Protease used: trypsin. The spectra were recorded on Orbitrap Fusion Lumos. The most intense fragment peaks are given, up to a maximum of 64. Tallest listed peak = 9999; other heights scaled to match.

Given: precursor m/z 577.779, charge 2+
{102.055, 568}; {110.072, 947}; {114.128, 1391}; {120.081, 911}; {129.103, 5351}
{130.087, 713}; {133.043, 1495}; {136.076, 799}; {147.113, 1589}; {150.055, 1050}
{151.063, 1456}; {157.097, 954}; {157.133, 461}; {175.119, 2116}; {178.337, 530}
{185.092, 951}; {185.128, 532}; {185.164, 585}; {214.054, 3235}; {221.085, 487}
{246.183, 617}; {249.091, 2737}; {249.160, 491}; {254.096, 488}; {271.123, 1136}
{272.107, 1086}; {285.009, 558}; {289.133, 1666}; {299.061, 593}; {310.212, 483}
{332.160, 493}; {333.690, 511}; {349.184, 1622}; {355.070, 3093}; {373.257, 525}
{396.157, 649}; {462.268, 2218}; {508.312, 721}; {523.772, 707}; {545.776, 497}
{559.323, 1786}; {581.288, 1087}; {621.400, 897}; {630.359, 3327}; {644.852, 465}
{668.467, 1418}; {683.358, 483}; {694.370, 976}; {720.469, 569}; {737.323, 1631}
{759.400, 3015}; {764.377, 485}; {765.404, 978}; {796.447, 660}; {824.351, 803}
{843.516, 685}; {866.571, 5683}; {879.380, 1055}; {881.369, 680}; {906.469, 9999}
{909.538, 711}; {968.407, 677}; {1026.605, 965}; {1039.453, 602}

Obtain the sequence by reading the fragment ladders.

With a charge of 2+, the precursor at m/z 577.779 amounts to 1153.543 Da as a neutral molecule.

Here is the y series, read from the C-terminus and starting from water plus a proton (19.018):
y1 175.119: +156.101 = R
y3 373.257: +198.138 = a gap consistent with V + V
y 559.323: +186.066 = a mass that would fit W, or A + D, or E + G
y 630.359: +71.036 = A
y 759.400: +129.041 = E
y 906.469: +147.069 = F
The gap from the last y ion to the whole peptide (MH+) is 248.08, which corresponds to a mass that would fit M(+15.99) + T

The b series is read from the N-terminus and starts from a proton (1.007):
b2 249.091: +248.084 = a mass that would fit M(+15.99) + T
b3 396.157: +147.066 = F
b 881.369: +485.212 = an unresolved gap
From the end of the b ladder to the whole peptide (MH+, less water): 255.17 = a mass that would fit R + V

b 881.369 plus y 373.257 differs from the neutral mass plus two protons by 99.07 = V
b 881.369 plus y 175.119 differs from the neutral mass plus two protons by 99.07 = V

These steps get as far as <248.084>FEA<186.066>VVR, leaving the gaps open.

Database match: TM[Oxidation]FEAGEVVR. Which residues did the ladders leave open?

TM[Oxidation] weighs 248.083, for the gap of 248.084.
GE weighs 186.064, for the gap of 186.066.
Calculated mass 1153.544 Da; observed 1153.543 Da.

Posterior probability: 99%
Assigned peaks: 175.119: y1 | 373.257: y3 | 559.323: y5 | 630.359: y6 | 759.400: y7 | 906.469: y8 | 249.091: b2 | 396.157: b3 | 881.369: b8 | 185.092: b2-CH4SO | 332.160: b3-CH4SO | 102.055: imm E | 120.081: imm F